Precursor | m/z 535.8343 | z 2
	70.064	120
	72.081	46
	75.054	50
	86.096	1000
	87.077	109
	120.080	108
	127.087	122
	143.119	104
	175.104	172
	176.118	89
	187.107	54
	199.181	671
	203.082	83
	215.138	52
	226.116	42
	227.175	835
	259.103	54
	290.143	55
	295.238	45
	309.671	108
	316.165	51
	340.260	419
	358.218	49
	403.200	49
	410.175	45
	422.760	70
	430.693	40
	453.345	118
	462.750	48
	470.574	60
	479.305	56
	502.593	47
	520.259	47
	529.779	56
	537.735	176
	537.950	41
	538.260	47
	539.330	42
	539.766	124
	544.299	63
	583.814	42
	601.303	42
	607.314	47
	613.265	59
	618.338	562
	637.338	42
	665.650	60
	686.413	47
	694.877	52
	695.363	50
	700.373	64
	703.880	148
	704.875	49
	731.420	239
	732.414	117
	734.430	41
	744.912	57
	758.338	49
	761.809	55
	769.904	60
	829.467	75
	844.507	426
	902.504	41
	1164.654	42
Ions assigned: y5 = 618.338, y5(2+) = 309.671, y6 = 731.420, y7 = 844.507, y7(2+) = 422.760, y8(2+) = 479.305, b2 = 227.175, b3 = 340.260, b4 = 453.345, y5-NH3 = 601.303, a2 = 199.181, immonium P = 70.064, immonium L/I = 86.096, immonium F = 120.080
Candidate: LIILPQAFR - probable, 90%
Modifications: none
Calculated mass: 1069.6648 Da
Mass error: -10.0 ppm
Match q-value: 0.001
Species: Pseudomonas putida
Measured neutral mass: 1069.654 Da

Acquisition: The material is from Pseudomonas putida KT2440. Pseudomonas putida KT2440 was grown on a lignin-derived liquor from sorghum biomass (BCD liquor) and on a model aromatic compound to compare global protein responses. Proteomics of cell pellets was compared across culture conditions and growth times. Sample conditions: strain: KT2440; material: cell pellet; time: 10 hours. The protease used was trypsin. The peptides were measured on 6550 iFunnel Q-TOF LC/MS.